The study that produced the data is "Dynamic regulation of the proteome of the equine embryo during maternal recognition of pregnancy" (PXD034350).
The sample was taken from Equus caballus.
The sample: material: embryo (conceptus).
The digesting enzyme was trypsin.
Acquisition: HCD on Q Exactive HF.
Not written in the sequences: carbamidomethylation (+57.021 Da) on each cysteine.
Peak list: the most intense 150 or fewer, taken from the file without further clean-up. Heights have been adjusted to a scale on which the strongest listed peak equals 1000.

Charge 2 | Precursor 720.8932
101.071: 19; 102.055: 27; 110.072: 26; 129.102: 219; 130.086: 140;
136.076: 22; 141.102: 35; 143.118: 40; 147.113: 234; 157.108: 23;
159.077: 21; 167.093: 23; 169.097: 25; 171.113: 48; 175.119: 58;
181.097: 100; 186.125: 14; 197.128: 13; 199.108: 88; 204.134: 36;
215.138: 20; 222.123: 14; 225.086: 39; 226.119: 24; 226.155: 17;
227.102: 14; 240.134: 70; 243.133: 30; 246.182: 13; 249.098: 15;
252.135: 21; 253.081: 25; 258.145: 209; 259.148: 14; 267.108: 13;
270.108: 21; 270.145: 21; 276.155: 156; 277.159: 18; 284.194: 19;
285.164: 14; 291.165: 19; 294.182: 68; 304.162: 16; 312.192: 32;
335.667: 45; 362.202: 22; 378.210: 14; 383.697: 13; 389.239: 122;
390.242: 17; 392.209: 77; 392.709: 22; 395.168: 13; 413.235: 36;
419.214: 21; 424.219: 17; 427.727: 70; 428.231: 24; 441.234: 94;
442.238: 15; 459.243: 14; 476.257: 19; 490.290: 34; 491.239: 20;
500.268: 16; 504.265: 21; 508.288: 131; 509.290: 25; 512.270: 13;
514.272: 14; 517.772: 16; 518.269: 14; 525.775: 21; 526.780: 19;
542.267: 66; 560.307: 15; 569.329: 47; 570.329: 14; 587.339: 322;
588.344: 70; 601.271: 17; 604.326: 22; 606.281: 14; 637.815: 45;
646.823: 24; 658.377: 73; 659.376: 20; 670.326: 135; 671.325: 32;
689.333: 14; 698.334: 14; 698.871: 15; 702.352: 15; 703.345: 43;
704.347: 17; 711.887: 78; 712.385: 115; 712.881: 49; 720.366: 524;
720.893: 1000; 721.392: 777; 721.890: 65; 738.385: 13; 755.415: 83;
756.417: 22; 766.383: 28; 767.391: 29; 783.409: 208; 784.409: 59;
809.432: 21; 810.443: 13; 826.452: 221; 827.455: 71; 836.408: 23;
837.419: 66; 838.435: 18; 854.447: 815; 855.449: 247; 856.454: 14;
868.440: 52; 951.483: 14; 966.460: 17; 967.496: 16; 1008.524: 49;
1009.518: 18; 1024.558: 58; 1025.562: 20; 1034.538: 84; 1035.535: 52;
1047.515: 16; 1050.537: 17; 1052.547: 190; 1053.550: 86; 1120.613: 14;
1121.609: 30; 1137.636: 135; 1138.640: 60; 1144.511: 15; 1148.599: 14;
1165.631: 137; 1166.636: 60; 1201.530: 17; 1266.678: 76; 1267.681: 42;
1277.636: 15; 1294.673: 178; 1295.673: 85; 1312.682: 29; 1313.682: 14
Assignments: y1 +K 147.11 | y2 +E 276.16 | y3 +L 389.24 | y4 +T 490.29 | y5 +P 587.34 | y6 +A 658.38 | b2 +RQ 285.16 | b4 +QE 542.27 | b5 +Q 670.33 | b6 +L 783.41 | b6(2+) 392.21 | b7 +A 854.45 | b7(2+) 427.73 | b8(2+) +P 476.26 | b9 +T 1052.55 | b10 +L 1165.63 | b11 +E 1294.67 | y1-H2O 129.10 | y1-NH3 130.09 | y2-H2O 258.15 | y5-H2O 569.33 | y11-H2O 1266.68 | b6-NH3 766.38 | b6-NH3(2+) 383.70 | b7-NH3 837.42 | b7-NH3(2+) 419.21 | b9-H2O 1034.54 | b9-H2O(2+) 517.77 | b10-NH3 1148.60 | b11-NH3 1277.64 | a4 514.27 | a6 755.42 | a7 826.45 | a9 1024.56 | a10 1137.64 | prec-H2O(2+) 711.89 | prec-NH3(2+) 712.39 | prec(2+) 720.89 | int(AP-CO) 141.10 | int(AP) 169.10 | int(PT-CO) 171.11 | int(PT-H2O) 181.10 | int(TL-H2O) 197.13 | int(PT) 199.11 | int(TL) 215.14 | int(LE) 243.13 | int(APT-H2O) 252.14 | int(APT) 270.15 | int(PTL-H2O) 294.18 | int(PTL) 312.19 | int(PTLE) 441.23 | imm. Q 101.07 | imm. E 102.06 | y2-H2O M+1 259.15 | y2 M+1 277.16 | y3 M+1 390.24 | b6(2+) M+1 392.71 | b7(2+) M+1 428.23 | int(PTLE) M+1 442.24 | b9-H2O(2+) M+1 518.27 | y5-H2O M+1 570.33 | y5 M+1 588.34 | y6 M+1 659.38 | b5 M+1 671.33 | prec-NH3(2+) M+1 712.88 | prec(2+) M+1 721.39 | prec(2+) M+2 721.89 | a6 M+1 756.42 | b6 M+1 784.41 | a7 M+1 827.46 | b7 M+1 855.45 | b7 M+2 856.45 | a9 M+1 1025.56 | b9-H2O M+1 1035.54 | b9 M+1 1053.55 | a10 M+1 1138.64 | b10 M+1 1166.64 | y11-H2O M+1 1267.68 | b11 M+1 1295.67
Peptide matches:
1. RQQEQLAPTLEK, confident, 99%
Monoisotopic mass: 1439.7732 Da | Share of listed intensity explained: 79% | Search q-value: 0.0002 | Species: Equus caballus | Order not fixed by the main ion series: R1-Q2, Q3-E4